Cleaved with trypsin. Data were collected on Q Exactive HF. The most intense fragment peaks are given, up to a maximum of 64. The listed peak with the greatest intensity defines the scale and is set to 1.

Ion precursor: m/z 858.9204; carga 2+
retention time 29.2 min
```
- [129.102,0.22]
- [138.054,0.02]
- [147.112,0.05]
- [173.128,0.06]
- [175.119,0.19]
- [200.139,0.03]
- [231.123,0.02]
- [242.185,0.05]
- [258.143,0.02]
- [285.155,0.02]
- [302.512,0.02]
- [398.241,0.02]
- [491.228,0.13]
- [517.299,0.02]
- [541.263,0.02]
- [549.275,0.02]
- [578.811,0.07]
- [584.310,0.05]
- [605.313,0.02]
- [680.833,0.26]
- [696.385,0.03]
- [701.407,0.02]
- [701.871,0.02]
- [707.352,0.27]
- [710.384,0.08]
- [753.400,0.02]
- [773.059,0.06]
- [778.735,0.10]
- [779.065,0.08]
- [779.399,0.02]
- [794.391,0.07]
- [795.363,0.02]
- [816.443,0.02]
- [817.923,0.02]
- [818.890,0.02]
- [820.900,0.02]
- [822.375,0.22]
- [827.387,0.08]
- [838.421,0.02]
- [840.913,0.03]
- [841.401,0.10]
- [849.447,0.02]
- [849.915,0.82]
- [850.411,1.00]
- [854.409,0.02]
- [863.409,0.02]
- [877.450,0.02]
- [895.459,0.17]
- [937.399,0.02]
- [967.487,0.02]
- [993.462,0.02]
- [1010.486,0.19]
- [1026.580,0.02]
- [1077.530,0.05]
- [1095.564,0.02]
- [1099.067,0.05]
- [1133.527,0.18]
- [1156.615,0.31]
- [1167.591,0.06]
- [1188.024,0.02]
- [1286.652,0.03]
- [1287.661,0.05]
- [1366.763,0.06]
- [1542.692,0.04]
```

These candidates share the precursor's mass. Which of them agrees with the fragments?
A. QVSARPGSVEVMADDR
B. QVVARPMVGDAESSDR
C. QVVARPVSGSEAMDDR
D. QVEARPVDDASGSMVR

D, i.e. QVEARPVDDASGSMVR.

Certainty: 99%
Matched peaks:
y1	175.119
a2	200.139
b10++	541.263
y5	549.275
b5	584.310
y13++	680.833
y7	707.352
y8	822.375
precursor-H2O++	849.915
precursor-NH3++	850.411
b8-H2O	877.450
b8	895.459
y9	937.399
b9-NH3	993.462
b9	1010.486
y11	1133.527
b15	1542.692